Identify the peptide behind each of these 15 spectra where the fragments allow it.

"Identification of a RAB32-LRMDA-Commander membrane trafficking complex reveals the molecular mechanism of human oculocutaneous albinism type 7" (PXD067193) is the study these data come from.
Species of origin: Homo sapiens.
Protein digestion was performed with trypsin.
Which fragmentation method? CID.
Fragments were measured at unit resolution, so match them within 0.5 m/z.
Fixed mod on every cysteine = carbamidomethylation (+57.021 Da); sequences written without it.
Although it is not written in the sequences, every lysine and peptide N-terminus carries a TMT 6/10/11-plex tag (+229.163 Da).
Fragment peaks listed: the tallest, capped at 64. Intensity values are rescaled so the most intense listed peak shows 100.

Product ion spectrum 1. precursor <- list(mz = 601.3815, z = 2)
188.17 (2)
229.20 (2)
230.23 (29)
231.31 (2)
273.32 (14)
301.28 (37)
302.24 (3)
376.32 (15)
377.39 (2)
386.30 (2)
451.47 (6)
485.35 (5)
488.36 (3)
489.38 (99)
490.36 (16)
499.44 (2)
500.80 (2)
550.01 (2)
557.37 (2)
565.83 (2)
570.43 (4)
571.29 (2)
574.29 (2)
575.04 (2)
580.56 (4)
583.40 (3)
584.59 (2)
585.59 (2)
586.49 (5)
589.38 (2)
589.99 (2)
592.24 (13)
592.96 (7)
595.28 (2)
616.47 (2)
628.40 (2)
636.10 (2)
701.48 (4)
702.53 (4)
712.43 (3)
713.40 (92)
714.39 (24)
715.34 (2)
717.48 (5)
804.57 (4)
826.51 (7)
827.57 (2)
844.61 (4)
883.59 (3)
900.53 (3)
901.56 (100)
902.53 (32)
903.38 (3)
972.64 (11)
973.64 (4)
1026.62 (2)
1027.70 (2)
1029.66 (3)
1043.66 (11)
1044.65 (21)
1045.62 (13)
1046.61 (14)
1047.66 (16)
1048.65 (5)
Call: APSLDIK (weak, 60%); alternatively none of these (weak, 40%)
Neutral mass: 1200.748 Da
Fragment assignments:
ion	m/z
a1	273.32
b1	301.28
y1	376.32
y1 M+1	377.39
y6^2	451.47
b3	485.35
y2	489.38
y2 M+1	490.36
a4	570.43
precursor-H2O^2	592.24
b5	713.40
b5 M+1	714.39
y4	717.48
y5	804.57
b6	826.51
b6 M+1	827.57
y6-H2O	883.59
y6	901.56
y6 M+1	902.53

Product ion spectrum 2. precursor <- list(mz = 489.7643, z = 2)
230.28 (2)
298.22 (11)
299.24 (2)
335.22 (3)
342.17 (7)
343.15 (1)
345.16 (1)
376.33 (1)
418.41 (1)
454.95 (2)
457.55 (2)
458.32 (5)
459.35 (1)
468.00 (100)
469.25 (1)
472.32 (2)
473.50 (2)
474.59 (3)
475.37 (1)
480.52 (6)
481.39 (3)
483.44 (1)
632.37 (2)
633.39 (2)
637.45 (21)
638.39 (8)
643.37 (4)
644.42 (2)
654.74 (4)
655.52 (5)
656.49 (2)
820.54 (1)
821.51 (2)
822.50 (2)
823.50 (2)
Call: no reliable match
Neutral mass: 977.514 Da

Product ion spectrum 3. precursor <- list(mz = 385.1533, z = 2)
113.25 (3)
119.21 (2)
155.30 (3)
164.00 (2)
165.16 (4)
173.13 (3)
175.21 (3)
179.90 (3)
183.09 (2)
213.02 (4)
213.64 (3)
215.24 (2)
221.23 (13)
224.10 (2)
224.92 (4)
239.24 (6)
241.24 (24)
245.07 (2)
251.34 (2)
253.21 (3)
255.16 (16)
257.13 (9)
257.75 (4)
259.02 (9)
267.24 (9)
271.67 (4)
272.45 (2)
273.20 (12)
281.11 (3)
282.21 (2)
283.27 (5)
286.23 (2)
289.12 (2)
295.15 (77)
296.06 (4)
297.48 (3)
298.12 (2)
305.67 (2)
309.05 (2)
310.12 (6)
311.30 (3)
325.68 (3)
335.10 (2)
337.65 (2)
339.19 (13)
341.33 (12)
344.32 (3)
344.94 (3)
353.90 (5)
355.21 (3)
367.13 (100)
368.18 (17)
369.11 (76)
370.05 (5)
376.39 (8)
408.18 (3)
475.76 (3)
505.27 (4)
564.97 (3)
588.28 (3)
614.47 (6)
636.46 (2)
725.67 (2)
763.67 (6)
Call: no confident match
Neutral mass: 768.292 Da

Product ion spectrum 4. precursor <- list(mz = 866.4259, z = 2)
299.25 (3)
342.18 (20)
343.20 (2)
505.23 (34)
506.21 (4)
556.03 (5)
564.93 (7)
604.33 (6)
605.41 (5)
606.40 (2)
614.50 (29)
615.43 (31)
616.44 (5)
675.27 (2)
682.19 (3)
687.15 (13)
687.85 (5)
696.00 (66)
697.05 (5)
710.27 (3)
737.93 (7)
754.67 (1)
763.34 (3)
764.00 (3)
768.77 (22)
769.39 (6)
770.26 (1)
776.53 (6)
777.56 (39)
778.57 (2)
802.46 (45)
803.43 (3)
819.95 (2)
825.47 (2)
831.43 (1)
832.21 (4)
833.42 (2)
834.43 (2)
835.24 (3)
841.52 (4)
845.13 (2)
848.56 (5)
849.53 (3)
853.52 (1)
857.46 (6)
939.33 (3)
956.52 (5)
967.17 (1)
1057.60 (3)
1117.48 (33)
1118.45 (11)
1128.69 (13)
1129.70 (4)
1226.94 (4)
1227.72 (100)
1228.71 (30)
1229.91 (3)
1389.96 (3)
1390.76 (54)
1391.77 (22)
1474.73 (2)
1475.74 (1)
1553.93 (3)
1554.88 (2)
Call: none found
Neutral mass: 1730.837 Da

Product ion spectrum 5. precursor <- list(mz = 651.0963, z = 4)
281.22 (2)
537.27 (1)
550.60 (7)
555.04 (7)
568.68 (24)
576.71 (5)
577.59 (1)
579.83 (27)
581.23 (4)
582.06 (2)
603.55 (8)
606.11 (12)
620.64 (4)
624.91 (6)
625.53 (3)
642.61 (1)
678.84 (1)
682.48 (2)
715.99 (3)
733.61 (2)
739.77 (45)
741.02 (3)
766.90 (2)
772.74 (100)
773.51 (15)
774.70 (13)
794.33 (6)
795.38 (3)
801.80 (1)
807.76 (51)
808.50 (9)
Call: unknown
Neutral mass: 2600.356 Da

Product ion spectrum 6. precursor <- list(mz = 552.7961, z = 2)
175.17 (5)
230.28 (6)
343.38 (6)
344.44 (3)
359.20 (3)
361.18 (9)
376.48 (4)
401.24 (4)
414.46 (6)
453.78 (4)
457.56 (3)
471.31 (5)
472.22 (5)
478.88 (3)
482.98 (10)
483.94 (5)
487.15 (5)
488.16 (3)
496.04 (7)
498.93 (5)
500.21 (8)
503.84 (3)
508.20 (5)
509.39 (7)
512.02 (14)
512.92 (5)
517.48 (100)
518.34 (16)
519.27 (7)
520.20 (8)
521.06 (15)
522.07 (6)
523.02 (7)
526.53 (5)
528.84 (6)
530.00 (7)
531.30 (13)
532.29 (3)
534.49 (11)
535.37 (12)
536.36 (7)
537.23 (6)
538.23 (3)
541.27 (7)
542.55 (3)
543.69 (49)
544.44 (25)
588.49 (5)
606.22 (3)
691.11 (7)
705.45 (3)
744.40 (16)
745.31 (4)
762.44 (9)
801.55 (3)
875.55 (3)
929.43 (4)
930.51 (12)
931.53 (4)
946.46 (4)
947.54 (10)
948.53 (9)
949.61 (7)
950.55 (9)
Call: LAGSGEGER (moderate, 70%); alternatively none of these (very weak, 30%)
Neutral mass: 1103.578 Da
Fragment assignments:
ion	m/z
y1	175.17
b1	343.38
y3	361.18
b3	471.31
y4-H2O	472.22
precursor-H2O^2	543.69
b6	744.40
y8	762.44
b7	801.55
b8	930.51
b8 M+1	931.53

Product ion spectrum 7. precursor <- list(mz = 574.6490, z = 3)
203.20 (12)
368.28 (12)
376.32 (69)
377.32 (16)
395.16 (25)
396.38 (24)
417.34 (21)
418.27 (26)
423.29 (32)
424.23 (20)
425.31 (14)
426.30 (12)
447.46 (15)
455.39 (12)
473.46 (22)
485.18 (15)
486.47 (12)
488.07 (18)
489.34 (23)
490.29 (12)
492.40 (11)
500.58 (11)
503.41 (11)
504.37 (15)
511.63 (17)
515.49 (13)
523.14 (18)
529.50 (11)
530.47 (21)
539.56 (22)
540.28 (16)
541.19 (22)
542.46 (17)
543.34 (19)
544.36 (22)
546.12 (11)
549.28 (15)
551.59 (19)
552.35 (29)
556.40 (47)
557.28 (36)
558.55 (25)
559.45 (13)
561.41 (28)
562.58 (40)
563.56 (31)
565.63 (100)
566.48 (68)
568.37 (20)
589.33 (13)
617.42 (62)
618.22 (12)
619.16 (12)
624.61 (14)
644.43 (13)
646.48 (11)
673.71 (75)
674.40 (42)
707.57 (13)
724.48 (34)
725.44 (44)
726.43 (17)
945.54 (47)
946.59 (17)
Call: no confident match
Neutral mass: 1720.925 Da

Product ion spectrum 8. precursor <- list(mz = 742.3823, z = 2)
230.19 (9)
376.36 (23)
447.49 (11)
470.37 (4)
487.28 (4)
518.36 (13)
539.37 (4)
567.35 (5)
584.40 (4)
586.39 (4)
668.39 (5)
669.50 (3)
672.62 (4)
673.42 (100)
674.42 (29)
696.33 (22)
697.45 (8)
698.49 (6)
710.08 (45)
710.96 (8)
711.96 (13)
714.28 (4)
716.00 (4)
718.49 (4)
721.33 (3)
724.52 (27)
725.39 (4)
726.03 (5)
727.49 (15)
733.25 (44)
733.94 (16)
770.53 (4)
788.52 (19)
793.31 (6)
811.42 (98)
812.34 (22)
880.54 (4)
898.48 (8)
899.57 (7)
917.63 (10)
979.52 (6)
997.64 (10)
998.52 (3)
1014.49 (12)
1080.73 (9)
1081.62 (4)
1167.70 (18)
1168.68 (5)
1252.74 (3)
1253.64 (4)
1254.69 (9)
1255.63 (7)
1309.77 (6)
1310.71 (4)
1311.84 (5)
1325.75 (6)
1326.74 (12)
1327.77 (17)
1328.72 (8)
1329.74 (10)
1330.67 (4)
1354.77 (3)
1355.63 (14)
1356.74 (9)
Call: no reliable match
Neutral mass: 1482.750 Da

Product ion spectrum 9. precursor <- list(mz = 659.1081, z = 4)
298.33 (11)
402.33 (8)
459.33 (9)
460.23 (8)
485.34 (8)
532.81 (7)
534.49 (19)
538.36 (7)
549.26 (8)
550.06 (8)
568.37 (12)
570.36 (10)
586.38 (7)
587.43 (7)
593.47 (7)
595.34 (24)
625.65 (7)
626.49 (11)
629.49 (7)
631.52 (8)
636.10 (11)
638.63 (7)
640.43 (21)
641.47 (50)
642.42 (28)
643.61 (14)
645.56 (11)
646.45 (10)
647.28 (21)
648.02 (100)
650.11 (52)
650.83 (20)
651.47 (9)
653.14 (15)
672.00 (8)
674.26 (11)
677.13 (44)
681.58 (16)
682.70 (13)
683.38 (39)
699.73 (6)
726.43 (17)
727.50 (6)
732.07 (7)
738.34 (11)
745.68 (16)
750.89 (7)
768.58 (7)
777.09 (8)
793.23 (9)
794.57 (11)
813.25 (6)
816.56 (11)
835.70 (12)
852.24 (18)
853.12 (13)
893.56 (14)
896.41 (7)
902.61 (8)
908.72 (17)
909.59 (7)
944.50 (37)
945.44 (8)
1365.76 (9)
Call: no peptide assigned
Neutral mass: 2632.403 Da

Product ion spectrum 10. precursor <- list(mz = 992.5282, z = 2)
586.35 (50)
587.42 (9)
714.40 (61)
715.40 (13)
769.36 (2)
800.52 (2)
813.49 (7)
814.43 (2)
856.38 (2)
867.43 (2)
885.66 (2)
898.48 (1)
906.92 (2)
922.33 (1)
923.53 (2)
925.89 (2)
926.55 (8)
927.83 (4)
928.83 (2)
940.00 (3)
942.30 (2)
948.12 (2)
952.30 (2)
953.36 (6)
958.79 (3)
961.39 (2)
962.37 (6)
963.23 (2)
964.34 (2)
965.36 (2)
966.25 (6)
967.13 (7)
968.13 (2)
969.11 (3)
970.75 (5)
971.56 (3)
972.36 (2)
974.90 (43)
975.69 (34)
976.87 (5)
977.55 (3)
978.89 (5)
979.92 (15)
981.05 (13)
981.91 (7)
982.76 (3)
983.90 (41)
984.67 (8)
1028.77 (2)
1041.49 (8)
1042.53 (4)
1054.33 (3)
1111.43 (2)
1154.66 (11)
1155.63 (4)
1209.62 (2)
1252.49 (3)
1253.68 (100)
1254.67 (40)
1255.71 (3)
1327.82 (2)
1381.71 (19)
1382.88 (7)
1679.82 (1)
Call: no peptide assigned
Neutral mass: 1983.042 Da

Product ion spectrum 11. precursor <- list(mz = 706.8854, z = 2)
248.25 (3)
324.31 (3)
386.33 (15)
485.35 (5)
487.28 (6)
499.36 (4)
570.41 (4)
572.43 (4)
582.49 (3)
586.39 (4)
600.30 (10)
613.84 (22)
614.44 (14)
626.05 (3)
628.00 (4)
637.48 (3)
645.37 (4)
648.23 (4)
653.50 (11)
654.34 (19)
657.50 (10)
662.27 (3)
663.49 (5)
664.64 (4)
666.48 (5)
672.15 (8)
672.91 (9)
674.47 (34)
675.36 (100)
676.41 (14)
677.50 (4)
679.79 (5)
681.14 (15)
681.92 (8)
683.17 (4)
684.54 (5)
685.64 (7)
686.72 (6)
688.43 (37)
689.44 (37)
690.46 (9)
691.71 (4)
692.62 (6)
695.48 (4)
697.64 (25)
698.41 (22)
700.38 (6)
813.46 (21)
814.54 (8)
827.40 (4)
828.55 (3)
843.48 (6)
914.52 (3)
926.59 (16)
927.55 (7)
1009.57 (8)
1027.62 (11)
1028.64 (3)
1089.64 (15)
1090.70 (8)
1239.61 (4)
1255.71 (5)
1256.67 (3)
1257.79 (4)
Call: no peptide assigned
Neutral mass: 1411.756 Da

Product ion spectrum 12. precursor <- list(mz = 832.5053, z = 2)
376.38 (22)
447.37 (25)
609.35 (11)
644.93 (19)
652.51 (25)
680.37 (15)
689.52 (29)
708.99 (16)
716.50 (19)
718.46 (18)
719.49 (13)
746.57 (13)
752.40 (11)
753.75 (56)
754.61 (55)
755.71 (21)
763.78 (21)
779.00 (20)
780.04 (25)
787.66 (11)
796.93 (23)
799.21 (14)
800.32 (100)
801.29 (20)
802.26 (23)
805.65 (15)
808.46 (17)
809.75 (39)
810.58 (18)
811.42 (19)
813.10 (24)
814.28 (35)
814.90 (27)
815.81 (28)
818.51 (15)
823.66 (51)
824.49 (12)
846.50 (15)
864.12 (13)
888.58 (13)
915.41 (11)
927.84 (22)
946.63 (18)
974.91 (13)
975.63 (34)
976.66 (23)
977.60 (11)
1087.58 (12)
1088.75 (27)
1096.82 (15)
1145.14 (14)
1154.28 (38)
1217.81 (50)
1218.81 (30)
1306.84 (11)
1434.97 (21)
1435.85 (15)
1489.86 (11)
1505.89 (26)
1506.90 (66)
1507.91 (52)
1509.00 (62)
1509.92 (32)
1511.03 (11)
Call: MKQELEAK (very strong, 99%)
Precursor error: +0.8 ppm
Bond coverage: 7 of 7
From protein: Golgin subfamily A member 4 (GOLGA4, Q13439)
Neutral mass: 1662.996 Da
Order not fixed by the main ion series: none
Fragment assignments:
ion	m/z
y1	376.38
y2	447.37
b7^2	644.93
y7^2	652.51
y4	689.52
b2	718.46
y5	818.51
precursor-H2O^2	823.66
b3	846.50
y6	946.63
b4	975.63
b4 M+1	976.66
b5	1088.75
b6	1217.81
b6 M+1	1218.81

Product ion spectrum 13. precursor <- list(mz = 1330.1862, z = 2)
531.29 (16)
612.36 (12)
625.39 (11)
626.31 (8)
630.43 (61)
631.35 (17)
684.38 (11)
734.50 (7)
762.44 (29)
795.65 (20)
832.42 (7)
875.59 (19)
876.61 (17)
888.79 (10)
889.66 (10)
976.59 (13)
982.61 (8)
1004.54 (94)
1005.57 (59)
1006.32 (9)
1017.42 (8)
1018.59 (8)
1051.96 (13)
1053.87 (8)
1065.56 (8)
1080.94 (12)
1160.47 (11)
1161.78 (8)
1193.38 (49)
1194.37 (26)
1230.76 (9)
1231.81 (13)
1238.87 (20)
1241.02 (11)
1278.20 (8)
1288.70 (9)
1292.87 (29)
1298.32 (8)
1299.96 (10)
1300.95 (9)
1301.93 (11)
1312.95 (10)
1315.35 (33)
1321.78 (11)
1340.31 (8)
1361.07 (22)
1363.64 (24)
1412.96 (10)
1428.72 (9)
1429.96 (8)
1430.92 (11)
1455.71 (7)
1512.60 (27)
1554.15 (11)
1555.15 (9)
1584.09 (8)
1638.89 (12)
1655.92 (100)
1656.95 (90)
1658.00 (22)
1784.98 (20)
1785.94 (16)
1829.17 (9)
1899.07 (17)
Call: FTFHLEPQAQATQVSDVPATSR (very strong, 99%)
Precursor error: -1.0 ppm
Bond coverage: 9 of 21
From protein: Coiled-coil domain-containing protein 22 (CCDC22, O60826)
Neutral mass: 2658.358 Da
Order not fixed by the main ion series: F1-F3, P7-Q8, A9-Q10, A11-V14, S15-D16, P18-R22
Fragment assignments:
ion	m/z
y5	531.29
y6-H2O	612.36
b3	625.39
y6	630.43
y6 M+1	631.35
a4	734.50
b4	762.44
y8	832.42
b5	875.59
a6	976.59
b6	1004.54
b6 M+1	1005.57
y12	1231.81
b10	1428.72
y14	1430.92
y16-NH3	1638.89
y16	1655.92
y16 M+1	1656.95
y17	1784.98
y17 M+1	1785.94

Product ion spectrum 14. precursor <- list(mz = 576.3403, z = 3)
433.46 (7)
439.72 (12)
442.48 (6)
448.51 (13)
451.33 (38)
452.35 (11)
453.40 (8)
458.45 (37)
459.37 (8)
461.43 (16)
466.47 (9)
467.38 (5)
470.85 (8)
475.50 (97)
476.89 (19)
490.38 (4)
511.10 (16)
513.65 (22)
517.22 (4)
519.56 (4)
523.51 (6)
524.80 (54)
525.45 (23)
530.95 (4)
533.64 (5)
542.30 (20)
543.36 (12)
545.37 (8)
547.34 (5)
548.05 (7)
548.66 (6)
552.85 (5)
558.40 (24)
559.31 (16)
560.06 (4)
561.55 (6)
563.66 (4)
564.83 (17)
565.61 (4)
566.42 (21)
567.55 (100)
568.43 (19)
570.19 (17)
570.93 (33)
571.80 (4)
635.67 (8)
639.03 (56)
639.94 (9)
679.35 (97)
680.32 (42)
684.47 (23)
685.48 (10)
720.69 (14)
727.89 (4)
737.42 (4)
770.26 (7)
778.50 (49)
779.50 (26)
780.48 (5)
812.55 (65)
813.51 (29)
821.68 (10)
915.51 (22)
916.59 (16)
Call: VEILQHVIDYIR (very strong, 99%)
Precursor error: +0.6 ppm
Bond coverage: 7 of 11
From protein: DNA-binding protein inhibitor ID-1 (ID1, P41134)
Neutral mass: 1725.999 Da
Order not fixed by the main ion series: V1-L4, I11-R12
Fragment assignments:
ion	m/z
y3	451.33
y3 M+1	452.35
y7^2	458.45
b6-H2O^2	466.47
b6^2	475.50
b7^2	524.80
y4	566.42
b9^2	639.03
y5	679.35
y5 M+1	680.32
b4	684.47
b4 M+1	685.48
b10^2	720.69
y6	778.50
y6 M+1	779.50
b5	812.55
b5 M+1	813.51
y7	915.51
y7 M+1	916.59

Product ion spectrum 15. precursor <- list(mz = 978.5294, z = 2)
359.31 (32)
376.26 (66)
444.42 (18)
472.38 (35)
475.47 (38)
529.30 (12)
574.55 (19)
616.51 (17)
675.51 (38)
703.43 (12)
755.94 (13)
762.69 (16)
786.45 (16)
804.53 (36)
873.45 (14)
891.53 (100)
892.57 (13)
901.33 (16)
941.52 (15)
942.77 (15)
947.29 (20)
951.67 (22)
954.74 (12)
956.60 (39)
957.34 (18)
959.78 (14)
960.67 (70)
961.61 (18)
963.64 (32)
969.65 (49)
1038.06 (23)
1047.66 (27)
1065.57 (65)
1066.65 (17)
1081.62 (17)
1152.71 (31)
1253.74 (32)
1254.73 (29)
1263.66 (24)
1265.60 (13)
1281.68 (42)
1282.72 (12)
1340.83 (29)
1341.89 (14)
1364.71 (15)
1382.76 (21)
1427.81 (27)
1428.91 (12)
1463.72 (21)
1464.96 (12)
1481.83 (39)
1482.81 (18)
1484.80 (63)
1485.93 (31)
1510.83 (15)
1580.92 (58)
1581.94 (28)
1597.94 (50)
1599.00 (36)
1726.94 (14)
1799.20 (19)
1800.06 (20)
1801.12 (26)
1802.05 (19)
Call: EIGSSTSSSSETVVK (very strong, 99%)
Precursor error: -1.1 ppm
Bond coverage: 10 of 14
From protein: FERM domain-containing protein 6 (FRMD6, Q96NE9)
Neutral mass: 1955.044 Da
Order not fixed by the main ion series: S7-E11
Fragment assignments:
ion	m/z
b1	359.31
y1	376.26
a2	444.42
b2	472.38
y2	475.47
b3	529.30
y3	574.55
b4	616.51
y4	675.51
b5	703.43
b6-H2O	786.45
y5 or b6	804.53
b7-H2O	873.45
b7 or y6	891.53
precursor-H2O^2	969.65
y8-H2O or b9-H2O	1047.66
b9 or y8	1065.57
y9	1152.71
y10	1253.74
y10 M+1	1254.73
b11-H2O	1263.66
b11	1281.68
b11 M+1	1282.72
y11	1340.83
y11 M+1	1341.89
b12-H2O	1364.71
b12	1382.76
y12	1427.81
y12 M+1	1428.91
b13-H2O	1463.72
b13	1481.83
b13 M+1	1482.81
y13	1484.80
y13 M+1	1485.93
b14	1580.92
b14 M+1	1581.94
y14	1597.94
y14 M+1	1599.00